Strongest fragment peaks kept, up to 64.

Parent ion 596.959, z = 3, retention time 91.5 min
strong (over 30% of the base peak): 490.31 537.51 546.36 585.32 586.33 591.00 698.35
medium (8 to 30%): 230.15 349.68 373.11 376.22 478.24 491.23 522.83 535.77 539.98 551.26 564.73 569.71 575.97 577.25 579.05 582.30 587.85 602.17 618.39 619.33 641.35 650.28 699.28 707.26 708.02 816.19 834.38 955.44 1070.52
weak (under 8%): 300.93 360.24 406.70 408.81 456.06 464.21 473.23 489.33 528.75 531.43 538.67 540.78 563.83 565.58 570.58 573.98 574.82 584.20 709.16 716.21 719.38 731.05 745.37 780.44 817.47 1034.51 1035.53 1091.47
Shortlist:
#1 (+229.16)-SAYM(+15.99)PC(+57.02)DTQNK(+229.16) (confidence 0.99)
Modifications: a TMT 6/10/11-plex tag on the N-terminus, oxidation on M4, carbamidomethylation on C6 and a TMT 6/10/11-plex tag on K11; Monoisotopic mass: 1787.8588 Da; Cleavages seen: 7 of 10; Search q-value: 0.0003; Taxon: Rattus norvegicus; Observed mass: 1787.855 Da; Order not shown by the fragments: S1-Y3, P5-C6
Ions assigned: b4 (698.35), b8^2+ (586.33), y2 (490.31), y7^2+ (546.36), parent-18^3+ (591.00), y7-18^2+ (537.51), y1 (376.22), b10^2+ (707.26), y3 (618.39), b8-18^2+ (577.25), b9-18^2+ (641.35), b4 isotope (699.28), b9^2+ (650.28), b3 (551.26), b7 (1070.52), y2 isotope (491.23), b4^2+ (349.68), y5 (834.38), b6^2+ (478.24), b7^2+ (535.77), b6 (955.44), y3 isotope (619.33), y4 (719.38), y5-17 (817.47), y2-17 (473.23), y5-18^2+ (408.81), y7 (1091.47)

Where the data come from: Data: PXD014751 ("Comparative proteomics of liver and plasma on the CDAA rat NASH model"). The sample under study is from Rattus norvegicus. Sample details: strain: Han Wistar (RjHan:WI); time: 12 weeks on diet; diet: CDAA and CSAA animals mixed in one TMT plex. Cleaved with trypsin. Instrument: Orbitrap Fusion Lumos; fragmentation: CID. The fragment scans are low resolution (about ±0.5 m/z).